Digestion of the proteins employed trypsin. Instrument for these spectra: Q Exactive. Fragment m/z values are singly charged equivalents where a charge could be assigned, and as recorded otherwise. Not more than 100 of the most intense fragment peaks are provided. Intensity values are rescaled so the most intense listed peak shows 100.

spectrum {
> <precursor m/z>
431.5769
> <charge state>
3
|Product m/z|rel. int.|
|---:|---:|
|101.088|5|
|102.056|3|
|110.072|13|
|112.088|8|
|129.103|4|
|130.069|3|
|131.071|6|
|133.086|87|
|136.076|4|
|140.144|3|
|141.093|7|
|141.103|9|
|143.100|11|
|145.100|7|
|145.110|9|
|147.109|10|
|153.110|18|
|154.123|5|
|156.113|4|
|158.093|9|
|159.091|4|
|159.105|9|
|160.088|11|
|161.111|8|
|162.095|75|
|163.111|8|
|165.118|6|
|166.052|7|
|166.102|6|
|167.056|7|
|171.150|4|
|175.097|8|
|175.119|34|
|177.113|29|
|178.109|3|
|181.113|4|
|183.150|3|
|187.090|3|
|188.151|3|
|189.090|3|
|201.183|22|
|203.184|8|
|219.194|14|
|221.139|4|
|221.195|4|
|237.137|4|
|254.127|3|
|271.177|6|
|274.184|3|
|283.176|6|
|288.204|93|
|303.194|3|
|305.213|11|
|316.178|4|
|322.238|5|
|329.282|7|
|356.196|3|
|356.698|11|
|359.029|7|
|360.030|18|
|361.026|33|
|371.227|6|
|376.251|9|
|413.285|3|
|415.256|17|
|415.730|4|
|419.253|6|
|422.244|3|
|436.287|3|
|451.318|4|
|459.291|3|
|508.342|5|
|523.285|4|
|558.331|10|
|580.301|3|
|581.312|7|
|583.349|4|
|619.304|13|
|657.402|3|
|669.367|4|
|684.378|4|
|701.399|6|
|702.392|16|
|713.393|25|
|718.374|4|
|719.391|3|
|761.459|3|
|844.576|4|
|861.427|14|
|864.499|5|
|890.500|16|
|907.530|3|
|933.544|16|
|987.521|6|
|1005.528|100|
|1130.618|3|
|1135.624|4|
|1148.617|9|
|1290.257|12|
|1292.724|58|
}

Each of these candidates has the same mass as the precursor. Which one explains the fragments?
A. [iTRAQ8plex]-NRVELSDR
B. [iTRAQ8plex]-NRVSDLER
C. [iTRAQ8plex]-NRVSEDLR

[iTRAQ8plex]-NRVSEDLR, option C.

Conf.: almost certain
Identified fragments:
mz,ion
102.056,immonium E
112.088,immonium R-17
158.093,y(1)-17
175.119,y(1)
271.177,y(2)-17
288.204,y(2)
305.213,tag ion
419.253,b(1)
558.331,b(2)-17
619.304,y(5)
657.402,b(3)-17
718.374,y(6)
761.459,b(4)
890.500,b(5)
987.521,b(6)-18
1005.528,b(6)
1292.724,precursor